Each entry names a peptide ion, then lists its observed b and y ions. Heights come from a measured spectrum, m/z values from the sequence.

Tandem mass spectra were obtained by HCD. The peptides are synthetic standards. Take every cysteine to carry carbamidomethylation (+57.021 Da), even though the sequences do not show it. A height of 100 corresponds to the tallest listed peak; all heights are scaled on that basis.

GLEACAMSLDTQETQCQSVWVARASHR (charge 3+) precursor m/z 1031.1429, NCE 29
BEGIN PEAKS
1022.492 ... 100 = y(17)^2
1180.064 ... 72 = y(20)^2
1245.584 ... 64 = y(21)^2
1080.006 ... 52 = y(18)^2
1136.548 ... 48 = y(19)^2
1281.103 ... 48 = y(22)^2
175.119 ... 46 = y(1)
1396.637 ... 34 = y(24)^2
1361.118 ... 34 = y(23)^2
171.113 ... 25 = b(2)
300.155 ... 20 = b(3)
602.260 ... 15 = b(6)
792.894 ... 15 = y(13)^2
371.193 ... 15 = b(4)
843.418 ... 14 = y(14)^2
728.865 ... 12 = y(12)^2
END PEAKS

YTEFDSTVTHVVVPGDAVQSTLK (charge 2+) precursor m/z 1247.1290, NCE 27
BEGIN PEAKS
1015.542 ... 100 = y(10)
1478.716 ... 79 = b(13)
1114.610 ... 31 = y(11)
1379.648 ... 29 = b(12)
1213.679 ... 23 = y(12)
1280.579 ... 23 = b(11)
919.505 ... 21 = y(18)^2
746.441 ... 18 = y(7)
1181.511 ... 17 = b(10)
1550.854 ... 16 = y(15)
1449.806 ... 15 = y(14)
448.277 ... 13 = y(4)
1747.817 ... 12 = b(16)
1312.747 ... 12 = y(13)
977.018 ... 10 = y(19)^2
END PEAKS

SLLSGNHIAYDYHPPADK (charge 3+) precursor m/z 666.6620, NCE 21
BEGIN PEAKS
899.431 ... 100 = y(16)^2
842.889 ... 86 = y(15)^2
201.123 ... 63 = b(2)
414.206 ... 39 = y(7)^2
527.282 ... 35 = y(5)
736.352 ... 30 = b(13)^2
799.373 ... 25 = y(14)^2
314.207 ... 18 = b(3)
1171.574 ... 13 = b(11)
926.437 ... 13 = b(17)^2
713.841 ... 7 = y(12)^2
147.113 ... 6 = y(1)
332.674 ... 5 = y(6)^2
401.239 ... 5 = b(4)
664.341 ... 4 = y(6)
770.863 ... 4 = y(13)^2
827.405 ... 4 = y(7)
588.770 ... 4 = y(10)^2
1334.638 ... 4 = b(12)
645.312 ... 3 = y(11)^2
1176.532 ... 3 = y(10)
430.230 ... 2 = y(4)
822.447 ... 2 = b(8)
1105.495 ... 2 = y(9)
553.251 ... 2 = y(9)^2
333.177 ... 2 = y(3)
262.140 ... 2 = y(2)
586.291 ... 1 = b(11)^2
709.363 ... 1 = b(7)
1056.547 ... 1 = b(10)
868.923 ... 1 = b(16)^2
784.878 ... 1 = b(14)^2
471.719 ... 1 = y(8)^2
893.484 ... 1 = b(9)
942.432 ... 1 = y(8)
447.246 ... 1 = b(9)^2
264.145 ... 1 = y(5)^2
458.261 ... 1 = b(5)
END PEAKS

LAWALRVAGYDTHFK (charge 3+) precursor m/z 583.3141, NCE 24
BEGIN PEAKS
782.407 ... 100 = y(13)^2
689.367 ... 35 = y(12)^2
817.926 ... 28 = y(14)^2
185.128 ... 25 = b(2)
653.849 ... 15 = y(11)^2
938.557 ... 5 = b(9)
867.400 ... 5 = y(7)
371.208 ... 5 = b(3)
597.307 ... 4 = y(10)^2
532.288 ... 4 = y(4)
356.219 ... 3 = b(6)^2
442.245 ... 3 = b(4)
147.113 ... 3 = y(1)
647.315 ... 3 = y(5)
441.271 ... 2 = b(8)^2
294.181 ... 2 = y(2)
405.753 ... 2 = b(7)^2
434.203 ... 1 = y(7)^2
711.430 ... 1 = b(6)
1037.505 ... 1 = y(9)
801.415 ... 1 = b(14)^2
551.314 ... 1 = b(10)^2
405.693 ... 1 = y(6)^2
608.827 ... 1 = b(11)^2
END PEAKS

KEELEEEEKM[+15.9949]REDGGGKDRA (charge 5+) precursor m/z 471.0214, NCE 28
BEGIN PEAKS
574.929 ... 100 = y(15)^3
531.914 ... 59 = y(14)^3
500.271 ... 49 = b(4)
330.675 ... 44 = y(7)^2
617.943 ... 42 = y(16)^3
488.900 ... 36 = y(13)^3
526.243 ... 34 = b(12)^3
629.314 ... 30 = b(5)
483.229 ... 30 = b(11)^3
387.187 ... 26 = b(3)
361.183 ... 22 = y(3)
445.886 ... 21 = y(12)^3
655.637 ... 17 = y(17)^3
258.145 ... 9 = b(2)
758.357 ... 9 = b(6)
621.607 ... 9 = b(16)^3
564.586 ... 8 = b(13)^3
403.188 ... 7 = y(11)^3
698.652 ... 6 = y(18)^3
388.188 ... 6 = y(8)^2
246.156 ... 5 = y(2)
315.161 ... 5 = b(5)^2
887.399 ... 4 = b(7)
END PEAKS

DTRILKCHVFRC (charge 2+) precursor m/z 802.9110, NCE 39
BEGIN PEAKS
745.398 ... 100 = y(11)^2
878.376 ... 39 = y(6)
179.048 ... 34 = y(1)
718.345 ... 32 = y(5)
512.771 ... 31 = b(8)^2
1119.555 ... 29 = y(8)
1006.471 ... 29 = y(7)
373.183 ... 28 = b(3)
217.082 ... 26 = b(2)
1232.639 ... 21 = y(9)
482.218 ... 16 = y(3)
335.150 ... 14 = y(2)
562.306 ... 13 = b(9)^2
581.286 ... 12 = y(4)
727.446 ... 10 = b(6)
599.351 ... 10 = b(5)
713.890 ... 9 = b(11)^2
1024.536 ... 8 = b(8)
486.267 ... 7 = b(4)
694.874 ... 7 = y(10)^2
503.739 ... 7 = y(7)^2
635.840 ... 6 = b(10)^2
444.242 ... 5 = b(7)^2
616.823 ... 4 = y(9)^2
1123.604 ... 4 = b(9)
560.281 ... 4 = y(8)^2
439.692 ... 3 = y(6)^2
1270.672 ... 3 = b(10)
END PEAKS

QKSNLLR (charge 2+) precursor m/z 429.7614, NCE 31
BEGIN PEAKS
602.362 ... 100 = y(5)
175.119 ... 43 = y(1)
288.203 ... 21 = y(2)
515.330 ... 18 = y(4)
401.287 ... 13 = y(3)
365.732 ... 7 = y(6)^2
730.457 ... 5 = y(6)
344.193 ... 2 = b(3)
END PEAKS

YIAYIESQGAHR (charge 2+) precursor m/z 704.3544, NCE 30
BEGIN PEAKS
1131.554 ... 100 = y(10)
784.370 ... 95 = y(7)
897.454 ... 80 = y(8)
277.155 ... 74 = b(2)
348.192 ... 72 = b(3)
1060.517 ... 53 = y(9)
655.327 ... 44 = y(6)
566.281 ... 44 = y(10)^2
511.255 ... 20 = b(4)
440.236 ... 18 = y(4)
175.119 ... 16 = y(1)
530.762 ... 13 = y(9)^2
449.230 ... 12 = y(8)^2
568.295 ... 10 = y(5)
622.823 ... 10 = y(11)^2
312.178 ... 7 = y(2)
383.215 ... 3 = y(3)
624.339 ... 2 = b(5)
1244.638 ... 2 = y(11)
1233.590 ... 2 = b(11)
END PEAKS

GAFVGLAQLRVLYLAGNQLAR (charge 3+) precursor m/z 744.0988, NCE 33
BEGIN PEAKS
928.547 ... 100 = y(17)^2
843.494 ... 35 = y(15)^2
276.134 ... 28 = b(3)
978.081 ... 28 = y(18)^2
658.363 ... 26 = y(6)
729.400 ... 22 = y(7)
175.119 ... 17 = y(1)
1005.548 ... 16 = y(9)
900.036 ... 16 = y(16)^2
842.484 ... 11 = y(8)
807.976 ... 10 = y(14)^2
687.404 ... 6 = y(12)^2
1051.615 ... 6 = y(19)^2
601.342 ... 5 = y(5)
129.066 ... 3 = b(2)
END PEAKS

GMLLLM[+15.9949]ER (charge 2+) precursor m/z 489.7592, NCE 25
BEGIN PEAKS
564.281 ... 100 = y(4)
677.365 ... 83 = y(5)
302.153 ... 55 = b(3)
790.449 ... 48 = y(6)
189.069 ... 34 = b(2)
395.728 ... 32 = y(6)^2
451.197 ... 27 = y(3)
415.237 ... 13 = b(4)
304.162 ... 6 = y(2)
339.186 ... 6 = y(5)^2
175.119 ... 3 = y(1)
528.321 ... 3 = b(5)
461.248 ... 2 = y(7)^2
282.644 ... 2 = y(4)^2
675.357 ... 1 = b(6)
804.399 ... 1 = b(7)
END PEAKS

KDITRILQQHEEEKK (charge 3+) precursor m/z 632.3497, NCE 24
BEGIN PEAKS
883.973 ... 100 = y(14)^2
810.921 ... 74 = b(13)^2
874.968 ... 61 = b(14)^2
275.208 ... 44 = y(2)
147.113 ... 30 = y(1)
826.460 ... 24 = y(13)^2
617.357 ... 23 = b(10)^2
746.399 ... 17 = b(12)^2
681.878 ... 12 = b(11)^2
244.129 ... 10 = b(2)
799.394 ... 7 = y(6)
548.827 ... 7 = b(9)^2
662.336 ... 7 = y(5)
769.918 ... 7 = y(12)^2
404.250 ... 6 = y(3)
420.769 ... 6 = b(7)^2
484.798 ... 6 = b(8)^2
400.201 ... 4 = y(6)^2
END PEAKS

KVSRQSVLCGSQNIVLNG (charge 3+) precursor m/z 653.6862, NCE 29
BEGIN PEAKS
722.870 ... 100 = b(13)^2
779.412 ... 69 = b(14)^2
828.946 ... 53 = b(15)^2
665.848 ... 21 = b(12)^2
190.082 ... 21 = y(2)
303.166 ... 12 = y(3)
885.488 ... 12 = b(16)^2
1061.504 ... 10 = y(10)
1174.589 ... 5 = y(11)
601.819 ... 5 = b(11)^2
529.792 ... 4 = b(9)^2
END PEAKS

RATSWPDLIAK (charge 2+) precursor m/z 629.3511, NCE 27
BEGIN PEAKS
218.150 ... 100 = y(2)
814.384 ... 92 = b(7)
927.468 ... 79 = b(8)
1040.552 ... 67 = b(9)
444.318 ... 48 = y(4)
147.113 ... 44 = y(1)
1111.589 ... 42 = b(10)
464.238 ... 38 = b(8)^2
602.305 ... 30 = b(5)
331.234 ... 19 = y(3)
520.780 ... 18 = b(9)^2
656.398 ... 14 = y(6)
407.696 ... 12 = b(7)^2
556.298 ... 7 = b(10)^2
416.225 ... 3 = b(4)
1101.594 ... 3 = y(10)
559.345 ... 2 = y(5)
350.182 ... 2 = b(6)^2
842.477 ... 2 = y(7)
329.193 ... 1 = b(3)
699.357 ... 1 = b(6)
1030.557 ... 1 = y(9)
929.509 ... 1 = y(8)
228.146 ... 1 = b(2)
END PEAKS

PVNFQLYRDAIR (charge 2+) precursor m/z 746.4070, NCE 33
BEGIN PEAKS
359.240 ... 100 = y(3)
175.119 ... 86 = y(1)
1133.574 ... 54 = b(9)
311.171 ... 36 = b(3)
197.128 ... 27 = b(2)
1317.695 ... 24 = b(11)
648.346 ... 15 = y(10)^2
474.267 ... 12 = y(4)
602.809 ... 10 = b(10)^2
697.881 ... 10 = y(11)^2
1018.547 ... 9 = b(8)
1204.611 ... 8 = b(10)
458.240 ... 8 = b(4)
586.298 ... 8 = b(5)
591.325 ... 7 = y(9)^2
699.382 ... 6 = b(6)
567.291 ... 5 = b(9)^2
288.203 ... 5 = y(2)
659.351 ... 3 = b(11)^2
793.432 ... 3 = y(6)
517.791 ... 3 = y(8)^2
906.516 ... 2 = y(7)
1295.686 ... 2 = y(10)
1034.574 ... 2 = y(8)
862.446 ... 2 = b(7)
453.761 ... 2 = y(7)^2
630.368 ... 2 = y(5)
509.777 ... 1 = b(8)^2
1181.643 ... 1 = y(9)
END PEAKS